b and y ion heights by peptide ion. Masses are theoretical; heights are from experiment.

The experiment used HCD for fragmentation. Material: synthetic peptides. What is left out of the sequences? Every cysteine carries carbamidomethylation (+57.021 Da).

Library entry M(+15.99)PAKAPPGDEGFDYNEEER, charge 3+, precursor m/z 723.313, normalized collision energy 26
(175.119 7%) y1
(245.095 9%) b2
(304.162 11%) y2
(306.662 3%) b6(2+)
(316.133 4%) b3
(355.189 3%) b7(2+)
(420.180 5%) y6(2+)
(433.204 12%) y3
(441.213 16%) b9(2+)
(444.228 7%) b4
(477.694 4%) y7(2+)
(505.734 33%) b10(2+)
(515.265 17%) b5
(534.245 48%) b11(2+)
(551.228 16%) y8(2+)
(562.247 19%) y4
(579.739 11%) y9(2+)
(607.779 29%) b12(2+)
(612.317 5%) b6
(644.260 7%) y10(2+)
(665.293 51%) b13(2+)
(676.290 47%) y5
(701.773 3%) y11(2+)
(746.824 11%) b14(2+)
(766.392 5%) b8
(778.810 8%) y13(2+)
(803.846 4%) b15(2+)
(827.337 23%) y14(2+)
(839.353 57%) y6
(862.855 5%) y15(2+)
(868.367 4%) b16(2+)
(881.419 9%) b9
(926.903 5%) y16(2+)
(954.380 100%) y7
(962.421 8%) y17(2+)
(1010.461 13%) b10
(1010.948 15%) y18(2+)
(1067.483 21%) b11
(1101.448 21%) y8
(1158.470 33%) y9
(1214.551 3%) b12
(1287.512 7%) y10
(1329.578 3%) b13
(1459.561 3%) y12

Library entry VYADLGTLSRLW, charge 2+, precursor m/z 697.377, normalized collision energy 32
(205.097 15%) y1
(263.139 41%) b2
(318.181 3%) y2
(334.176 7%) b3
(449.203 15%) b4
(474.282 6%) y3
(561.314 17%) y4
(562.287 4%) b5
(674.398 18%) y5
(775.446 21%) y6
(832.468 100%) y7
(945.552 42%) y8
(1060.579 36%) y9
(1076.573 6%) b10
(1131.616 66%) y10
(1189.658 5%) b11
(1294.679 8%) y11

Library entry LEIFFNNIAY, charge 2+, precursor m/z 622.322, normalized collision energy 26
(182.081 100%) y1
(243.134 40%) b2
(253.118 67%) y2
(356.218 18%) b3
(503.286 10%) b4
(594.288 5%) y5
(650.355 8%) b5
(764.398 9%) b6
(878.441 77%) b7
(991.525 30%) b8
(1001.509 5%) y8
(1062.562 12%) b9

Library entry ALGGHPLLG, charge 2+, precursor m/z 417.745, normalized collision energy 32
(185.128 49%) b2
(189.123 27%) y2
(302.207 7%) y3
(399.260 79%) y4
(436.230 20%) b5
(533.283 14%) b6
(536.319 13%) y5
(593.341 5%) y6
(646.367 29%) b7
(650.362 100%) y7
(759.451 2%) b8
(763.446 10%) y8